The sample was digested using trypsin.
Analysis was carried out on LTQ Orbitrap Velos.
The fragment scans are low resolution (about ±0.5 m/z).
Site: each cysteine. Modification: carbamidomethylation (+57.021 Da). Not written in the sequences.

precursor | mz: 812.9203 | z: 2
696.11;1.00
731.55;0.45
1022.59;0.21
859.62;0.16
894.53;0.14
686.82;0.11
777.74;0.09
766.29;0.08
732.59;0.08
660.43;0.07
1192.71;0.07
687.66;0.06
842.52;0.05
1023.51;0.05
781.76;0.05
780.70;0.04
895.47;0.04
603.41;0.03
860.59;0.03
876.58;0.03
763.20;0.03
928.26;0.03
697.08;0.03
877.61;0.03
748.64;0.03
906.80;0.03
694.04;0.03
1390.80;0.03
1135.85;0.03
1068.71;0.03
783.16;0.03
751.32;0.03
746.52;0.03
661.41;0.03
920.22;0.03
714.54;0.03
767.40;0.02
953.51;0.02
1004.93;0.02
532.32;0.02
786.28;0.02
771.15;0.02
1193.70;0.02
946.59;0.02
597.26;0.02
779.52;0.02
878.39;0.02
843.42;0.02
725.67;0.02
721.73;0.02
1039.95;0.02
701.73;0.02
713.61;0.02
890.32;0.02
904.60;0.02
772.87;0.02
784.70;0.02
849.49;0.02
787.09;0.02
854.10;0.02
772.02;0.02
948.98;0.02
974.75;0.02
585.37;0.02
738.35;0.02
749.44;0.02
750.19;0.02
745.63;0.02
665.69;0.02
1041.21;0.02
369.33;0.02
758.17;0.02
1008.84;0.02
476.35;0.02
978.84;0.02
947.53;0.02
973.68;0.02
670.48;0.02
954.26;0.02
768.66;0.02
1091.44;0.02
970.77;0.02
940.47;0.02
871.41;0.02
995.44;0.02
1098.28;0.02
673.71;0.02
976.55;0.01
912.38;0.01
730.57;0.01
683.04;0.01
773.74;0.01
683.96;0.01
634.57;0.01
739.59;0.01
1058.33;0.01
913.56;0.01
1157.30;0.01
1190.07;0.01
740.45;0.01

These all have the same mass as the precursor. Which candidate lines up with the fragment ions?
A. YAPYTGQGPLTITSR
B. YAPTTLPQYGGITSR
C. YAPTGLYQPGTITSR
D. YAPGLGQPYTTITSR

Candidate C: YAPTGLYQPGTITSR. Match counts for b and y ions: 6 for A, 8 for B, 13 for C and 7 for D.

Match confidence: firm, 99%
Explained peaks:
696.11: y13(2+)
731.55: y7
1022.59: y9
859.62: y8
894.53: b8
686.82: y13-18(2+)
766.29: b7
732.59: y7 isotope
1192.71: y11
842.52: y8-17
1023.51: y9 isotope
895.47: b8 isotope
603.41: b6
860.59: y8 isotope
876.58: b8-18
1390.80: y13
714.54: y7-17
767.40: b7 isotope
1193.70: y11 isotope
843.42: y8-17 isotope